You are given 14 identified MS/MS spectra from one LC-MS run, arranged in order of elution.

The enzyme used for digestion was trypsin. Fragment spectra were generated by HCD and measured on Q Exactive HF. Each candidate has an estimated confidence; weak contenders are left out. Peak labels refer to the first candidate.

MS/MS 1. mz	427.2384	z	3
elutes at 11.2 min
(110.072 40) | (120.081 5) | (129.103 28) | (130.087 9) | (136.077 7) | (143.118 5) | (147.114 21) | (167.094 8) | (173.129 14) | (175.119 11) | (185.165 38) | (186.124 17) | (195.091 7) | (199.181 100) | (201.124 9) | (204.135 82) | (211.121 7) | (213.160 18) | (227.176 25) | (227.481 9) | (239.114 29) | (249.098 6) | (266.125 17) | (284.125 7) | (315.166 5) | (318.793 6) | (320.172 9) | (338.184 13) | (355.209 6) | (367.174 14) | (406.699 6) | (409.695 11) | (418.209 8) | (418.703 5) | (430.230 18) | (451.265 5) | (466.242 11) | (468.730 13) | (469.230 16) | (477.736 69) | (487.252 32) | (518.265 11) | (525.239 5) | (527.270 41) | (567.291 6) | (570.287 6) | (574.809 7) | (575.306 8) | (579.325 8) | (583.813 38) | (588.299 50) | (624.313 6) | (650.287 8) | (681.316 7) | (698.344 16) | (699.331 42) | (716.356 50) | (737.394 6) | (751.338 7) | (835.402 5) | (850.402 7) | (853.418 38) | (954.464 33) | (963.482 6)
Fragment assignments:
147.11	y1 +K
204.14	y2 +G
167.09	y3^2 +E
430.23	y4 +P
487.25	y5 +G
588.30	y6 +T
716.36	y7 +Q
853.42	y8 +H
954.46	y9 +T
477.74	y9^2
527.27	y10^2 +V
583.81	y11^2 +L
227.18	b2 +IL
129.10	y1-18
130.09	y1-17
186.12	y2-18
315.17	y3-18
570.29	y6-18
698.34	y7-18
699.33	y7-17
835.40	y8-18
418.21	y8-18^2
418.70	y8-17^2
468.73	y9-18^2
518.27	y10-18^2
574.81	y11-18^2
199.18	a2
173.13	VT-28 internal
185.17	LV-28 internal
201.12	VT internal
211.12	TH-28 internal
213.16	LV internal
239.11	TH internal
266.13	HQ internal
284.13	GPE internal
320.17	VTH-18 internal
338.18	VTH internal
367.17	THQ internal
451.27	LVTH internal
466.24	VTHQ internal
110.07	immonium H
575.31	y11-18^2 M+1
Assignment: ILVTHQTGPEGK
Confidence in the match: 99%
Cleavages seen: 11 of 11

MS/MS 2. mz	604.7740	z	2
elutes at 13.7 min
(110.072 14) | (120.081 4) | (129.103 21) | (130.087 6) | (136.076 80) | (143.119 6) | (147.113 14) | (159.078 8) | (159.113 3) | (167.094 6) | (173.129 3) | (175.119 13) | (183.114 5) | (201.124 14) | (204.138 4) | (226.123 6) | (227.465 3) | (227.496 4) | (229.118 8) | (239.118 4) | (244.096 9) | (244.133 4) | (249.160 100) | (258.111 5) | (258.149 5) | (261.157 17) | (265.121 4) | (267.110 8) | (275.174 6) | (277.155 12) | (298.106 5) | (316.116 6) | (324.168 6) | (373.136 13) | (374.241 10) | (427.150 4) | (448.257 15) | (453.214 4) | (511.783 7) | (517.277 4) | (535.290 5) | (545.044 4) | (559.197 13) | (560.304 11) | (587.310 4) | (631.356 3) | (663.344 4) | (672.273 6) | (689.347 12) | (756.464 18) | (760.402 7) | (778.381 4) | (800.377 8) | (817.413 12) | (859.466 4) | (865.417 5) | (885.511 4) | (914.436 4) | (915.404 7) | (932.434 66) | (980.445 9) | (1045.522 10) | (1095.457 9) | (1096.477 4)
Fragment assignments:
147.11	y1 +K
448.26	y4 +PGF
535.29	y5 +S
663.34	y6 +Q
778.38	y7 +D
865.42	y8 +S
980.45	y9 +D
1095.46	y10 +D
229.12	b2 +LD
129.10	y1-18
130.09	y1-17
277.16	y2-17
517.28	y5-18
201.12	a2
120.08	immonium F
Assignment: LDDSDQSPGFK
Confidence in the match: 99%
Cleavages seen: 8 of 10

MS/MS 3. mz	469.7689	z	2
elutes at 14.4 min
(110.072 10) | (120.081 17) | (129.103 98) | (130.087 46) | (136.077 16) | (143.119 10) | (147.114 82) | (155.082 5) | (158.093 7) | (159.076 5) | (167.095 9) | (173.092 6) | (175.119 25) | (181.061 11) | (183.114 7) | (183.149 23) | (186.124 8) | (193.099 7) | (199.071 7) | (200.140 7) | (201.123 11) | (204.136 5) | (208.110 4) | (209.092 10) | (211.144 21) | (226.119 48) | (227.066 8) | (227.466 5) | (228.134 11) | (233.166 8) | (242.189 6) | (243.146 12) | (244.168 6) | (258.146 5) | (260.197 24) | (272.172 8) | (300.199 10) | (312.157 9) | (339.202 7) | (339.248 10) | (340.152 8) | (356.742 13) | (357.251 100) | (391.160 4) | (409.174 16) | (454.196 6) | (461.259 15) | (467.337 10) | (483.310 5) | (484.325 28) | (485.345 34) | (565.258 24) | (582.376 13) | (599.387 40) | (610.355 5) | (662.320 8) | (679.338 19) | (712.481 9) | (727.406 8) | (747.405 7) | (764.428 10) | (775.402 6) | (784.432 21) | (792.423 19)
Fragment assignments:
147.11	y1 +K
260.20	y2 +L
357.25	y3 +P
485.35	y4 +K
599.39	y5 +N
300.20	y5^2
712.48	y6 +L
356.74	y6^2
227.07	b2 +(-17.03)-QD
340.15	b3 +L
454.20	b4 +N
679.34	b6 +KP
792.42	b7 +L
129.10	y1-18
130.09	y1-17
467.34	y4-18
565.26	b5-17
662.32	b6-17
775.40	b7-17
199.07	a2
312.16	a3
764.43	a7
461.26	precursor-17^2
183.15	PL-28 internal
200.14	LN-28 internal
211.14	PL internal
228.13	LN internal
243.15	NK internal
Assignment: (-17.03)-QDLNKPLK
Confidence in the match: 99%
Cleavages seen: 6 of 7

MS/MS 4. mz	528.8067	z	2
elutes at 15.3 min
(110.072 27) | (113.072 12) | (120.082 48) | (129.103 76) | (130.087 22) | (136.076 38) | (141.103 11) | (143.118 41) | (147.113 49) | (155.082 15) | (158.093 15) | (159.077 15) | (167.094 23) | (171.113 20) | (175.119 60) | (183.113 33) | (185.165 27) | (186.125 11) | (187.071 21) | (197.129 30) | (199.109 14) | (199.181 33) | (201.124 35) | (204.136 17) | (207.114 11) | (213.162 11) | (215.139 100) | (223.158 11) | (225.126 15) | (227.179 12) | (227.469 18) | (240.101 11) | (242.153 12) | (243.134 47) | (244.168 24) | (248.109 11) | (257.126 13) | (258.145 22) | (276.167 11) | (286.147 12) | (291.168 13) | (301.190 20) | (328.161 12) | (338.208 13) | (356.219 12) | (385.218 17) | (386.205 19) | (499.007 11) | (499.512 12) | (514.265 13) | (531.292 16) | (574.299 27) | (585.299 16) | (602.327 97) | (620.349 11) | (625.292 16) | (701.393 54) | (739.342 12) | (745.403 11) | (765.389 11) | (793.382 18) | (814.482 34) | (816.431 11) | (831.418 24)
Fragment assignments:
147.11	y1 +K
531.29	y4 +QQQ
602.33	y5 +A
701.39	y6 +V
814.48	y7 +L
243.13	b2 +EL
356.22	b3 +L
129.10	y1-18
130.09	y1-17
258.15	y2-17
385.22	y3-18
386.21	y3-17
514.27	y4-17
585.30	y5-17
225.13	b2-18
338.21	b3-18
215.14	a2
328.16	AQQ internal
Assignment: ELLVAQQQK
Confidence in the match: 99%
Cleavages seen: 5 of 8

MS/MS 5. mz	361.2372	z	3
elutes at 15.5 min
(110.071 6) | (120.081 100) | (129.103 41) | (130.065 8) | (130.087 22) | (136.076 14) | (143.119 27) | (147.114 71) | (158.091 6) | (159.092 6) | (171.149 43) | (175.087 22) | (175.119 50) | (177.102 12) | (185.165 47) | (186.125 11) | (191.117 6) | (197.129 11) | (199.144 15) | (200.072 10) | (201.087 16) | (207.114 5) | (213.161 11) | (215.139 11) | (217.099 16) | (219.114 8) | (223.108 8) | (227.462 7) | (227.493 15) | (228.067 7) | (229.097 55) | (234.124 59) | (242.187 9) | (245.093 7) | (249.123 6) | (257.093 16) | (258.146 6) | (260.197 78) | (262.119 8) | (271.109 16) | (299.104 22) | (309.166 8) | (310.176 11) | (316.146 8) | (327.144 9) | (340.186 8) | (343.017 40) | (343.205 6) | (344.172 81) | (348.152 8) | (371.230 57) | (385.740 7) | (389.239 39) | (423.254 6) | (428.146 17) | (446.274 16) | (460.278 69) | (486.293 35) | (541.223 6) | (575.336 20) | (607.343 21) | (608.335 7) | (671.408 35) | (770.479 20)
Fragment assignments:
147.11	y1 +K
389.24	y3 +LE
486.29	y4 +P
671.41	y6 +GK
770.48	y7 +V
385.74	y7^2
199.14	b2 +VV
129.10	y1-18
130.09	y1-17
258.15	y2-18
371.23	y3-18
171.15	a2
340.19	PLE internal
Assignment: VVIVGKPLEK
Confidence in the match: 98%
Cleavages seen: 6 of 9

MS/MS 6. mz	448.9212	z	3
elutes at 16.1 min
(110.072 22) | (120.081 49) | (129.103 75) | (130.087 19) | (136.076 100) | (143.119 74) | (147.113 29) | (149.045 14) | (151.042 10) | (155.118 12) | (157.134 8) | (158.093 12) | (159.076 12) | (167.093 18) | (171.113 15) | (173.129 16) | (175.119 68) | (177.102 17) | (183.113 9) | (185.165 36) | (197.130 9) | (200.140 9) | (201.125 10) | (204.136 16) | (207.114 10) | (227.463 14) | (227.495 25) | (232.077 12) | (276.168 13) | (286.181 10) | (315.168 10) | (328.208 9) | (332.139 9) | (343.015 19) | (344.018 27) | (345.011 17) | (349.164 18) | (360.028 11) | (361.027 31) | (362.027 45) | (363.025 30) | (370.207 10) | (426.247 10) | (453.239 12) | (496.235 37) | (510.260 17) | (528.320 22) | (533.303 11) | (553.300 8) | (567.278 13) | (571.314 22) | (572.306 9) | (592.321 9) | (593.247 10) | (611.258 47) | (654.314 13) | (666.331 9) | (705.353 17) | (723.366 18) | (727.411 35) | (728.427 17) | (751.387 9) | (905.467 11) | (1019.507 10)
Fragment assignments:
175.12	y1 +R
276.17	y2 +T
533.30	y4 +KE
705.35	y6 +GD
905.47	y8 +SL
453.24	y8^2
1019.51	y9 +N
510.26	y9^2
158.09	y1-17
185.17	a2
Assignment: LVINSLGDKETR
Confidence in the match: 99%
Cleavages seen: 6 of 11

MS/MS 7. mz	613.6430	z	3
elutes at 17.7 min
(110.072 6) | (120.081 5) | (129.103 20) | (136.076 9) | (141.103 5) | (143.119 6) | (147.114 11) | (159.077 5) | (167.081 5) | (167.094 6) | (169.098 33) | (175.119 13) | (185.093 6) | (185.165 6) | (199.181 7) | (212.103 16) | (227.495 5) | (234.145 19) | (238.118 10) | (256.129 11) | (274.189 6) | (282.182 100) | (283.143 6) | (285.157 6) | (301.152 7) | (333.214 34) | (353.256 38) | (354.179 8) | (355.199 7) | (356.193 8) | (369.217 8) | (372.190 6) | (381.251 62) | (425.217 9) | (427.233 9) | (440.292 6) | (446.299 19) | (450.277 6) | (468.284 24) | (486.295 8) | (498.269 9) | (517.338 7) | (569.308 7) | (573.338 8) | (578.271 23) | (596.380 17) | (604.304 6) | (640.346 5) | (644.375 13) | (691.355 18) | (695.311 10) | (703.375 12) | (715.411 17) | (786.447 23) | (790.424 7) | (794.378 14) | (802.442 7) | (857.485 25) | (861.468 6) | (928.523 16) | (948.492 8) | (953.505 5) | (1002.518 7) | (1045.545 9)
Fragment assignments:
175.12	y1 +R
578.27	y5
691.36	y6 +I
790.42	y7 +V
861.47	y8 +A
948.49	y9 +S
1045.55	y10 +P
695.31	b7
794.38	b8 +V
110.07	immonium H
Assignment: VHTANDGVPSAVIGVC(+57.02)SR
Confidence in the match: 90%
Cleavages seen: 8 of 17

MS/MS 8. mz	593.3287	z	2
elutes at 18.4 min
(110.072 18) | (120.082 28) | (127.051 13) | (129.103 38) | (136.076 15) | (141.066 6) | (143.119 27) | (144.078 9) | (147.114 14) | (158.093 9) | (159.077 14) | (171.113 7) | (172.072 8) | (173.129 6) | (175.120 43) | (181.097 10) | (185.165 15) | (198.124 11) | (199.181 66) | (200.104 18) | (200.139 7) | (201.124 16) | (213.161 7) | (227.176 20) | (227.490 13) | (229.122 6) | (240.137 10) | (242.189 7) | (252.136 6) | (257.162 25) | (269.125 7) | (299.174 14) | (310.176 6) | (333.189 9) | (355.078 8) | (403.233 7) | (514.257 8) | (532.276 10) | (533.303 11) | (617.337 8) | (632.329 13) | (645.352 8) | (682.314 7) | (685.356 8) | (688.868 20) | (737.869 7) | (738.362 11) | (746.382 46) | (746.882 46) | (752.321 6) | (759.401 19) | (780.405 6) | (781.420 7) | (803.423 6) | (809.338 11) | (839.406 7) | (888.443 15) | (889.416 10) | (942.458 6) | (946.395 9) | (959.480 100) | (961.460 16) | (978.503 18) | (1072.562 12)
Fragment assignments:
175.12	y1 +R
403.23	y3 +VE
532.28	y4 +E
645.35	y5 +L
759.40	y6 +N
888.44	y7 +E
959.48	y8 +A
1072.56	y9 +I
227.18	b2 +II
158.09	y1-17
942.46	y8-17
199.18	a2
Assignment: IIAENLEVER
Confidence in the match: 99%
Cleavages seen: 8 of 9

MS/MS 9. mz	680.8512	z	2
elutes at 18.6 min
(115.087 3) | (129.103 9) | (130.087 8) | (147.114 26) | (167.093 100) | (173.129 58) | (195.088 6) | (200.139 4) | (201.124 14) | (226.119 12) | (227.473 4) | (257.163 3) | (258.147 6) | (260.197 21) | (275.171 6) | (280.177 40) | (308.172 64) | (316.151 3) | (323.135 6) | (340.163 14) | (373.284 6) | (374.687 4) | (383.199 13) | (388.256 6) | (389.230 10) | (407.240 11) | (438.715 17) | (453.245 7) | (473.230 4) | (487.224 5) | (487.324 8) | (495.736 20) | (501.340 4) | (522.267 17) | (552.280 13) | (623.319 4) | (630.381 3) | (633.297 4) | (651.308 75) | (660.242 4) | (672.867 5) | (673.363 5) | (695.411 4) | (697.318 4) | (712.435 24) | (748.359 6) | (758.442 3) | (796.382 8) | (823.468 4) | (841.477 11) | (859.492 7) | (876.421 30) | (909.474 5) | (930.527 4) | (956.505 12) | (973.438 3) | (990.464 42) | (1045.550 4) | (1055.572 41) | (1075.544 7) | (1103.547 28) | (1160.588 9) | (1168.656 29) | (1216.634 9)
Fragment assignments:
147.11	y1 +K
275.17	y2 +Q
388.26	y3 +I
501.34	y4 +I
630.38	y5 +E
758.44	y6 +Q
859.49	y7 +T
930.53	y8 +A
1045.55	y9 +D
1160.59	y10 +D
201.12	b2 +SL
316.15	b3 +D
973.44	b9
129.10	y1-18
130.09	y1-17
257.16	y2-18
258.15	y2-17
841.48	y7-18
173.13	a2
Assignment: SLDDATQEIIQK
Confidence in the match: 99%
Cleavages seen: 10 of 11

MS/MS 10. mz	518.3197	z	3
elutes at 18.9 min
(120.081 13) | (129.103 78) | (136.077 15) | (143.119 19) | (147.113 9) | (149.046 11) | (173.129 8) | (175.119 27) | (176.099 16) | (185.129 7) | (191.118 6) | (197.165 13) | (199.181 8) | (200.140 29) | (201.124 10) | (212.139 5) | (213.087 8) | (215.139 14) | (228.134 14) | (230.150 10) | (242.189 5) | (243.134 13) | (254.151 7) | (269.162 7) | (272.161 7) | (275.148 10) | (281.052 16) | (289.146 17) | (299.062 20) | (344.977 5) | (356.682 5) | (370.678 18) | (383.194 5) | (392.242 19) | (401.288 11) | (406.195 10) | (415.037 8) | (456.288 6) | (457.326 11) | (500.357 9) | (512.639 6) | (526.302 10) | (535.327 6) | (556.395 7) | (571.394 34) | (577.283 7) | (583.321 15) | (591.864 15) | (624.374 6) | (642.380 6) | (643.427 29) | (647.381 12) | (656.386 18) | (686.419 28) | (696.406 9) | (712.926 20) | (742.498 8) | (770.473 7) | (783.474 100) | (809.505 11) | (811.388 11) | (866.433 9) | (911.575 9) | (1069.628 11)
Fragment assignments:
175.12	y1 +R
401.29	y3 +LL
500.36	y4 +V
571.39	y5 +A
686.42	y6 +D
783.47	y7 +P
392.24	y7^2
911.58	y8 +K
456.29	y8^2
1069.63	y10 +GT
535.33	y10^2
591.86	y11^2 +L
656.39	y12^2 +E
712.93	y13^2 +L
242.19	b2 +KL
642.38	b6
770.47	b7 +K
647.38	y12-18^2
624.37	b6-18
512.64	precursor-17^3
254.15	LGT-18 internal
272.16	LGT internal
383.19	PDAV internal
Assignment: KLELGTKPDAVLLR
Confidence in the match: 99%
Cleavages seen: 11 of 13

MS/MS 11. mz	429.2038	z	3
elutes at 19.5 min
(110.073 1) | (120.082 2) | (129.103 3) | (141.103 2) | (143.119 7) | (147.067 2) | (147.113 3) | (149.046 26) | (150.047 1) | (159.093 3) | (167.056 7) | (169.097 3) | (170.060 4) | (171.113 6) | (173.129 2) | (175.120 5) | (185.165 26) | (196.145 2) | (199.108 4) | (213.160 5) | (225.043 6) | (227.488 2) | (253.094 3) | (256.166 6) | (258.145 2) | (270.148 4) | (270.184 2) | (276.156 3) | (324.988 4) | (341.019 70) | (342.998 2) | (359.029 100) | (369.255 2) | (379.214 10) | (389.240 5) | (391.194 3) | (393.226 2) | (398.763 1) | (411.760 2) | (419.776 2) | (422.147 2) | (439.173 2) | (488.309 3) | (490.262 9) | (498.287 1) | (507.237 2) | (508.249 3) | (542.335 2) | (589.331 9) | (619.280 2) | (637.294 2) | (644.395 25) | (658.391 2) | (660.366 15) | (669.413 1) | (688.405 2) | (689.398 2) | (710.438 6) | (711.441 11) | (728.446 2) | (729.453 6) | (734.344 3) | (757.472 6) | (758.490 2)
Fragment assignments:
175.12	y1 +R
393.23	y3 +AF
508.25	y4 +D
637.29	y5 +E
734.34	y6 +P
439.17	b3 +WDH
619.28	y5-18
110.07	immonium H
120.08	immonium F
159.09	immonium W
Assignment: WDHLPEDAFR
Confidence in the match: 90%
Cleavages seen: 6 of 9

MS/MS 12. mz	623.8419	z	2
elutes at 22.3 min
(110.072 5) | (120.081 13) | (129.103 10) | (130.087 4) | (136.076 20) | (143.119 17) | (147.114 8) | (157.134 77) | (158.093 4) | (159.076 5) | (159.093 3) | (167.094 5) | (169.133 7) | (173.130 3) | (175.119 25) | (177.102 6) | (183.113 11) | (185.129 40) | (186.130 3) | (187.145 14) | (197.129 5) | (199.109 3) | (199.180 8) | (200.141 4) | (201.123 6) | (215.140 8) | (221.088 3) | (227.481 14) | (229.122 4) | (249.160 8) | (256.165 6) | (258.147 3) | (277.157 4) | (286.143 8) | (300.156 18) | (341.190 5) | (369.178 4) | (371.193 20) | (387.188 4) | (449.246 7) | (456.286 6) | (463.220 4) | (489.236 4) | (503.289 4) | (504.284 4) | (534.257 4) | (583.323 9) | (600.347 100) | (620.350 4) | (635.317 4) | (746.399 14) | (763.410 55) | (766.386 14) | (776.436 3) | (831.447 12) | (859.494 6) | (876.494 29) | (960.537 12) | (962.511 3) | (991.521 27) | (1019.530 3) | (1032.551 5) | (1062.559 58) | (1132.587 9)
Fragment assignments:
175.12	y1 +R
503.29	y4 +TLN
600.35	y5 +P
763.41	y6 +Y
876.49	y7 +L
991.52	y8 +D
1062.56	y9 +A
185.13	b2 +AI
256.17	b3 +A
371.19	b4 +D
158.09	y1-17
583.32	y5-17
157.13	a2
187.15	TL-28 internal
197.13	TL-18 internal
199.11	PT internal
215.14	TL internal
249.16	LY-28 internal
277.16	LY internal
300.16	IAD internal
463.22	ADLY internal
489.24	DLYP internal
136.08	immonium Y
186.13	b2 M+1
Assignment: AIADLYPTLNR
Confidence in the match: 99%
Cleavages seen: 7 of 10

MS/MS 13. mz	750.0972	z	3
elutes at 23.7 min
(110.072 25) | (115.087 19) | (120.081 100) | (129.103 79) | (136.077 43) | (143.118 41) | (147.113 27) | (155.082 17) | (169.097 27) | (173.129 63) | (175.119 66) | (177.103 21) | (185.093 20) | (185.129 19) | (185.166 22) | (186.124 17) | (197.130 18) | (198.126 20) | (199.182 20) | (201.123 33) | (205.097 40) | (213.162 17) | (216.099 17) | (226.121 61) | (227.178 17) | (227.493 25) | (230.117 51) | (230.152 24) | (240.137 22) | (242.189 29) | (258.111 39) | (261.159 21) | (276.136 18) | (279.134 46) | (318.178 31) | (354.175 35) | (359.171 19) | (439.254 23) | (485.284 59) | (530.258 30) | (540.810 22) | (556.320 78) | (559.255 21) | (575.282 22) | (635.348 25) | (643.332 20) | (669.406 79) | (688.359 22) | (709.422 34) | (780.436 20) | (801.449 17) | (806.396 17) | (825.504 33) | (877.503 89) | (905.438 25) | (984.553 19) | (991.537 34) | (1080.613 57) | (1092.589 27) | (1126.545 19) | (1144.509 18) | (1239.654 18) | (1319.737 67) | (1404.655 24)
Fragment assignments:
175.12	y1 +R
186.12	y3^2 +PV
485.28	y5 +GG
556.32	y6 +A
669.41	y7 +I
825.50	y9 +GV
1080.61	y12 +PGT
540.81	y12^2
1319.74	y15 +PAA
205.10	b2 +FG
276.14	b3 +A
575.28	b6 +GEI
688.36	b7 +L
801.45	b8 +I
177.10	a2
216.10	GTG internal
240.14	PAA internal
258.11	AGE internal
120.08	immonium F
Assignment: FGAGEILIKPAAPGTGVIAGGPVR
Confidence in the match: 99%
Cleavages seen: 13 of 23

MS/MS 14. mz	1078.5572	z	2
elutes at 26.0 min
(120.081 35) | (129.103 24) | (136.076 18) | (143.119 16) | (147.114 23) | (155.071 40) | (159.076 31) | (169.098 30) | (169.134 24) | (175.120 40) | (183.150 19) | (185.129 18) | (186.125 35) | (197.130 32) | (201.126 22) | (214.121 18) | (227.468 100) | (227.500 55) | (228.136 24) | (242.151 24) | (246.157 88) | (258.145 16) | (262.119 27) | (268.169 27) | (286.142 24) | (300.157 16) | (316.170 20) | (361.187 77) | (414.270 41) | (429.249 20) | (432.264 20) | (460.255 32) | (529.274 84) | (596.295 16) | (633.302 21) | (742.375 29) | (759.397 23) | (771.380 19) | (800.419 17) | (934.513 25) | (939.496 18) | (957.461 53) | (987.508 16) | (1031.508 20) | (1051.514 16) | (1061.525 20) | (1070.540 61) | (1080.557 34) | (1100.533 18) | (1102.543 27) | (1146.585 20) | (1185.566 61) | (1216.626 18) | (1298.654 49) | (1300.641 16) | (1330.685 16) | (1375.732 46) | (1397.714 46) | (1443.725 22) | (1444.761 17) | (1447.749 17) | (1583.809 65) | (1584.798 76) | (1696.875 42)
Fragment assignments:
175.12	y1 +R
246.16	y2 +A
529.27	y5 +PAD
957.46	y9
1070.54	y10 +L
1185.57	y11 +D
1298.65	y12 +I
1397.71	y13 +V
1583.81	y15 +GE
1696.88	y16 +L
361.19	b3 +VFN
460.26	b4 +V
759.40	b7 +LGE
742.38	b7-17
432.26	a4
286.14	GEV internal
300.16	LGE internal
120.08	immonium F
Assignment: VFNVLGEVIDLGEEIPADAR
Confidence in the match: 90%
Cleavages seen: 11 of 19